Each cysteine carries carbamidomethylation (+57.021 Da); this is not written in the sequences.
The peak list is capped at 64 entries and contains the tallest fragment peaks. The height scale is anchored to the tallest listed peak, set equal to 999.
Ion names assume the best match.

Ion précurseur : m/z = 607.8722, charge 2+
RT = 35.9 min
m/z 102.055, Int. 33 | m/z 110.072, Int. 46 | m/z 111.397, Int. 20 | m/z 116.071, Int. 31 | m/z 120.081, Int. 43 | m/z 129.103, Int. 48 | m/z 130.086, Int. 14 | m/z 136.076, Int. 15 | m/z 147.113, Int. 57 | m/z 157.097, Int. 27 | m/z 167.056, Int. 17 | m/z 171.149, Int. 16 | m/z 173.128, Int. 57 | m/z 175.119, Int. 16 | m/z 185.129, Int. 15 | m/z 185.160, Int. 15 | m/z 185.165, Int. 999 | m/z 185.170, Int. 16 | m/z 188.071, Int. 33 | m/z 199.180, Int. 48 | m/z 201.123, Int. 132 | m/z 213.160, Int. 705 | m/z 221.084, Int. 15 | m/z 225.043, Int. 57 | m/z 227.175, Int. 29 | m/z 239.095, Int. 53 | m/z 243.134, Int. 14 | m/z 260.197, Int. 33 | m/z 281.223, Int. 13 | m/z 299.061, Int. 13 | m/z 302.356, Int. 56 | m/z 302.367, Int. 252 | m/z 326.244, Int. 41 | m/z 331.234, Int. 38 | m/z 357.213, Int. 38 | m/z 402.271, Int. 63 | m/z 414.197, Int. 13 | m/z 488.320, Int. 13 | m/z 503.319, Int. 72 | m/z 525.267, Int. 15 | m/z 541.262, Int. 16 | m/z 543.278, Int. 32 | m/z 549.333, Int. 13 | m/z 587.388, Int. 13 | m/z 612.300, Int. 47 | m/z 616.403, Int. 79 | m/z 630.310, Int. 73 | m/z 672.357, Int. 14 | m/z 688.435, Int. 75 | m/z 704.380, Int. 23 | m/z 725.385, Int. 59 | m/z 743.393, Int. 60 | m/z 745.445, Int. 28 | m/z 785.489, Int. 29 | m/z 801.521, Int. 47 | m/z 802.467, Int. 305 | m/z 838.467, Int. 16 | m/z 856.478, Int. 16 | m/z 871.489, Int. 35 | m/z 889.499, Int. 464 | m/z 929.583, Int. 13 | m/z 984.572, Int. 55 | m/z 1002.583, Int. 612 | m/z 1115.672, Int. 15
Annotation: y1 147.113, y2 260.197, y3 331.234, y4 402.271, y5 503.319, y6 616.403, y7 745.445, y8 802.467, y9 889.499, y10 1002.583, y11 1115.672, b2 213.160, b3 326.244, y1-H2O 129.103, y1-NH3 130.086, y9-H2O 871.489, y10-H2O 984.572, y11-H2O++ 549.333, a2 185.165, LS-CO internal 173.128, AI internal 185.129, IL-CO internal 199.180, LS internal 201.123, IL internal 227.175, EL internal 243.134, LTAA internal 357.213, Imm-E 102.055
Match: VILSGELTAAIK [0.99]
PTMs: none
Molecular formula: C55H99N13O17
Calculated monoisotopic mass: 1213.7282 Da
Matched intensity: 75%
Bonds covered: 11 of 11
Taxon: Legionella pneumophila
Order not fixed by the main ion series: none

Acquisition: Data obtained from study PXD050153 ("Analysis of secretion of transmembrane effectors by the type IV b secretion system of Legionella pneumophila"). The sample is from Legionella pneumophila. Proteins were subjected to digestion with trypsin. Instrument = Q Exactive; fragmentation = HCD.